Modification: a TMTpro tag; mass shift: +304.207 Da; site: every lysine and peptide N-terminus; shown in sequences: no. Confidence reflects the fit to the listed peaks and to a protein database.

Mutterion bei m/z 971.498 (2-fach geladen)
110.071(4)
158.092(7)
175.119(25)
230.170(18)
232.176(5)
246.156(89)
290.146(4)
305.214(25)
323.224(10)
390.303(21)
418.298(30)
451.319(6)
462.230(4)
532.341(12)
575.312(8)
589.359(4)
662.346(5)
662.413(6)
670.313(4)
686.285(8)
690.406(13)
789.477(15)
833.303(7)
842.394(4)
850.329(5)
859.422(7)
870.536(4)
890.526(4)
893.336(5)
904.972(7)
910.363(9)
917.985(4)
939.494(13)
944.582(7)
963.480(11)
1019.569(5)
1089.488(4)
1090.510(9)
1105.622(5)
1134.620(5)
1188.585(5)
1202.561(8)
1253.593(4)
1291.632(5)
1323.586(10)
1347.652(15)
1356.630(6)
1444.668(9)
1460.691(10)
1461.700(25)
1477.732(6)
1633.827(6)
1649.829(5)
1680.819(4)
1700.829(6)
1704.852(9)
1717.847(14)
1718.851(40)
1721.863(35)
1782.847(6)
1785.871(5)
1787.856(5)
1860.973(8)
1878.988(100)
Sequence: INGTVTENM(ox)SLTDAR - 99%
Modifications: oxidation on M9
Explained intensity: 39%
Species: Mus musculus
Observed mass: 1940.981 Da
Residues the ladder does not order: N8-M9, T12-D13
Peaks accounted for: y1+ = 175.119, y2+ = 246.156, y4+ = 462.230, y5+ = 575.312, y6+ = 662.346, b1+ = 418.298, b2+ = 532.341, b3+ = 589.359, b4+ = 690.406, b5+ = 789.477, b6+ = 890.526, b7+ = 1019.569, y1-NH3+ = 158.092, y8-CH4SO+ = 859.422, y11-CH4SO+ = 1188.585, y14-CH4SO+ = 1460.691, a1+ = 390.303, a4+ = 662.413, prec-CH4SO++ = 939.494, tag ion = 305.214

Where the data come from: Source organism: Mus musculus. The sample: strain: C57BL/6J; genotype: wild type; mixed in run: ages 6, 15, 24 and 30 months. Digestion enzyme: trypsin. Instrument used: Orbitrap Fusion Lumos.